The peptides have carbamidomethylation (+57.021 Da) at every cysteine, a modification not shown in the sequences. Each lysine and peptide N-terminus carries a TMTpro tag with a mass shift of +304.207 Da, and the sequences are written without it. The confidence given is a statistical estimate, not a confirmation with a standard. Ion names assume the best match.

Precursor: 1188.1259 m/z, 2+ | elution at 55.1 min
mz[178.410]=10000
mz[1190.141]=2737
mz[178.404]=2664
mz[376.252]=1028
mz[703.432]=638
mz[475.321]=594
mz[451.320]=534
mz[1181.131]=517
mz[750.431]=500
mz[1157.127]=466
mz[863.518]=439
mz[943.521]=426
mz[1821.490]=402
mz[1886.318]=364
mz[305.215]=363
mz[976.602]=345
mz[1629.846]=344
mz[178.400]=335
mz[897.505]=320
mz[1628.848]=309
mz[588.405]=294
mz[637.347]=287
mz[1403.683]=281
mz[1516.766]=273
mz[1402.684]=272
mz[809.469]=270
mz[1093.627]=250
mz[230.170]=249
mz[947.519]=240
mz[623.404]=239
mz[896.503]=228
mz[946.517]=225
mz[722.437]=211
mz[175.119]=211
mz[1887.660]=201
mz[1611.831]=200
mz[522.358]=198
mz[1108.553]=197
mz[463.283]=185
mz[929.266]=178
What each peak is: 451.320 -> y1 +K | 522.358 -> y2 +A | 623.404 -> y3 +T | 809.469 -> y5 +GE | 896.503 -> y6 +S | 376.252 -> b1 +A | 475.321 -> b2 +V | 588.405 -> b3 +L | 703.432 -> b4 +D | 946.517 -> b7 +GAD | 305.215 -> whole tag | 947.519 -> b7 iso1
Leading candidate: AVLDGADCIM[+15.9949]LSGETAK [0.99]
Precursor mass error: +0.1 ppm; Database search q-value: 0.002; Measured neutral mass: 2374.237 Da; Cleavage: one end was not made by the enzyme

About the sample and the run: Source organism: Homo sapiens. Sample conditions: strain: HCT116; material: cell lysate; extract: soluble fraction after 48-58 °C heat gradient; multiplexed treatments: water control, O-acetyl-ADP-ribose, ADP-ribose, nicotinamide, NAD, AMP (1 mM each). The protein sample was treated with trypsin for digestion. Instrument: Orbitrap Fusion Lumos (fragmentation by HCD).